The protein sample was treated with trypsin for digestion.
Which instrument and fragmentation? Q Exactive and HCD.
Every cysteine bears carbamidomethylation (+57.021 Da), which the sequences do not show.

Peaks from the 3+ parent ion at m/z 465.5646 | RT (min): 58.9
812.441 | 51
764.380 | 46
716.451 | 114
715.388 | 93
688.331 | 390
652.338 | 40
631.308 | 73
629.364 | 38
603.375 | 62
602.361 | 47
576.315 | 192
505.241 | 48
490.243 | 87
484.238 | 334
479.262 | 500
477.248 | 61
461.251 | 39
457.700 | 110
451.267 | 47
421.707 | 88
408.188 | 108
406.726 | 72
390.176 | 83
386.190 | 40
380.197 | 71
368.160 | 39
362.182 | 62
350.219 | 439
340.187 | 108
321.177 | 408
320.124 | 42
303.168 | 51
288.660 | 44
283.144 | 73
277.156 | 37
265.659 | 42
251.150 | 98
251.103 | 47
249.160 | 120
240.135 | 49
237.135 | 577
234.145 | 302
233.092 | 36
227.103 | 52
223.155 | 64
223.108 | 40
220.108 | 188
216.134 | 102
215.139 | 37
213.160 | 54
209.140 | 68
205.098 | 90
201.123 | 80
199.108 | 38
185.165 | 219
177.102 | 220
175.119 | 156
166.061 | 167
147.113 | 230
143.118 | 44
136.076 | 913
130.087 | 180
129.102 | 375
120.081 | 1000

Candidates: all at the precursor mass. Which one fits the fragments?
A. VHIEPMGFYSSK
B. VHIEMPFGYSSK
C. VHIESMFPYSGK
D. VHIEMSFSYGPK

Candidate A. For the b and y ions, the match counts are 13 for A, 9 for B, 5 for C and 5 for D.

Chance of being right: 99%
What each peak is: [(120.081, "F immonium"), (129.102, "y1-18"), (130.087, "y1-17"), (136.076, "Y immonium"), (147.113, "y1"), (177.102, "int(GF-28)"), (199.108, "int(EP-28)"), (205.098, "int(GF)"), (209.140, "a2"), (216.134, "y2-18"), (223.108, "int(YS-28)"), (223.155, "int(HI-28)"), (227.103, "int(EP)"), (233.092, "int(YS-18)"), (234.145, "y2"), (237.135, "b2"), (240.135, "b4^2"), (251.103, "int(YS)"), (251.150, "int(HI)"), (288.660, "b5^2"), (303.168, "y3-18"), (321.177, "y3"), (340.187, "int(IEP)"), (350.219, "b3"), (368.160, "int(GFY)"), (451.267, "a4"), (461.251, "b4-18"), (477.248, "int(HIEP)"), (479.262, "b4"), (484.238, "y4"), (576.315, "b5"), (631.308, "y5"), (688.331, "y6"), (764.380, "b7")]